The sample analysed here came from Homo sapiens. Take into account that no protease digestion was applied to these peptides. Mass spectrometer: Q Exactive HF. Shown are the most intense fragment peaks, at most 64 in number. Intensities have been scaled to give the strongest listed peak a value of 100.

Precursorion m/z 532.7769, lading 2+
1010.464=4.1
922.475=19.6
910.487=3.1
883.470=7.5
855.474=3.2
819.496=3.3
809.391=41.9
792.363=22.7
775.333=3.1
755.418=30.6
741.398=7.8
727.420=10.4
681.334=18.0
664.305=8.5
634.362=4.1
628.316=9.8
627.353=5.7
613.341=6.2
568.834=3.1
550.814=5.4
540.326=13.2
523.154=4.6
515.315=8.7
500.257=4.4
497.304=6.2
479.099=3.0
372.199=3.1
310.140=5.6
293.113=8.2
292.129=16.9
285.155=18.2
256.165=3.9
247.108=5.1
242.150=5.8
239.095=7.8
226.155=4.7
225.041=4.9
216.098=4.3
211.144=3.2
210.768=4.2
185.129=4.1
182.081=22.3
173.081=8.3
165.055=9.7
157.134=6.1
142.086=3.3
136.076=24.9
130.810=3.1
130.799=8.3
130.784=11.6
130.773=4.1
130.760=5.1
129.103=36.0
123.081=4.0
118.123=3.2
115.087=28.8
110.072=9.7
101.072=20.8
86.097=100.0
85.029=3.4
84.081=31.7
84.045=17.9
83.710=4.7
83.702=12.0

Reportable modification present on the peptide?
No, there is none to report.

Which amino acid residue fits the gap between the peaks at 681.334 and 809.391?
Gap of 128.057 observed, consistent with residue mass 128.059 for glutamine (Q).

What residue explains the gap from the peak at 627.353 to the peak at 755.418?
Spacing 128.065 -> glutamine (Q), residue mass 128.059.

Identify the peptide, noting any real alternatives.
  AAIQRSQQY	99%

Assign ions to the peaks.
182.081 = y1; 310.140 = y2; 681.334 = y5; 809.391 = y6; 922.475 = y7; 256.165 = b3; 540.326 = b5; 627.353 = b6; 755.418 = b7; 883.470 = b8; 292.129 = y2-H2O; 293.113 = y2-NH3; 664.305 = y5-NH3; 792.363 = y6-NH3; 115.087 = a2; 727.420 = a7; 157.134 = int. AI-CO; 185.129 = int. AI; 216.098 = int. SQ; 242.150 = int. IQ; 372.199 = int. QRS; 500.257 = int. QRSQ; 84.045 = imm Q-NH3; 86.097 = imm L/I; 101.072 = imm Q; 136.076 = imm Y

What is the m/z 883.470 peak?
m/z 883.470 represents b8, namely the first 8 residues (AAIQRSQQ), charge 1+.